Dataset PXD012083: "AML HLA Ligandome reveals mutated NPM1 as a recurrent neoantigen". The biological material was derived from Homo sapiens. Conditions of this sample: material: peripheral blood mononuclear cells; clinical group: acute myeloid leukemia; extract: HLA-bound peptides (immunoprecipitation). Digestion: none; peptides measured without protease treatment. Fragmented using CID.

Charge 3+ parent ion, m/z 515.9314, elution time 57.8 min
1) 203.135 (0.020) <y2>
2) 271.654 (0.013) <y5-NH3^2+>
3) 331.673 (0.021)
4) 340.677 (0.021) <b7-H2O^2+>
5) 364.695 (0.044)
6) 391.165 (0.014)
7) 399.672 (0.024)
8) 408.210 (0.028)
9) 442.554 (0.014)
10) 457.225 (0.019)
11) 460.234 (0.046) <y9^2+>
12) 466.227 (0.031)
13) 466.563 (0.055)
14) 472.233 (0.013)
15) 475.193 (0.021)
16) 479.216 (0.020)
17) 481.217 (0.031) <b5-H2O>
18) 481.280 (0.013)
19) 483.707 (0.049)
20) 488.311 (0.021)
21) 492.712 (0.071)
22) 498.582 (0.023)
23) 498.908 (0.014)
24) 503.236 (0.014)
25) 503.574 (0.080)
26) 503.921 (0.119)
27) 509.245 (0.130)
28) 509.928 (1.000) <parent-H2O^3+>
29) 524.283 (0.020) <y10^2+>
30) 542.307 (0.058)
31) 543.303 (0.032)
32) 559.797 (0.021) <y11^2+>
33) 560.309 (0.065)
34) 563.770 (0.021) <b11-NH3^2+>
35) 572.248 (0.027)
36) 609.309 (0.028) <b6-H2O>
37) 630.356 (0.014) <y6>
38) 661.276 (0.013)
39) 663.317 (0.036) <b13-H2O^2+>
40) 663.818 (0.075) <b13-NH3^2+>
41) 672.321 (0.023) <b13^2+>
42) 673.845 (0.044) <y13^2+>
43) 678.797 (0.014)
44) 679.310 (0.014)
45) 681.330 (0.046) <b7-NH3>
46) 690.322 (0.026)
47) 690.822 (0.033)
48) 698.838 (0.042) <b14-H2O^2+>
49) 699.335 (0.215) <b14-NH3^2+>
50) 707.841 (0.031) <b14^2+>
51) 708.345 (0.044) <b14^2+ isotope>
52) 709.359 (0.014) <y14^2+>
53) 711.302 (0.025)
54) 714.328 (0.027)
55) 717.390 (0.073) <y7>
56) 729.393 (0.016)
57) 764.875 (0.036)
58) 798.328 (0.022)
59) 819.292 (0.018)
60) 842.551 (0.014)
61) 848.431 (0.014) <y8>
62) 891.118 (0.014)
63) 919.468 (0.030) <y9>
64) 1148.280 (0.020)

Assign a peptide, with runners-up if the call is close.
QANNAKAMSARAEAI (99%)

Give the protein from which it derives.
Large ribosomal subunit protein eL29 (RPL29, P47914), residues 58 to 72.

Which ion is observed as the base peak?
That peak, m/z 509.928, is parent-H2O^3+: the whole peptide after loss of water.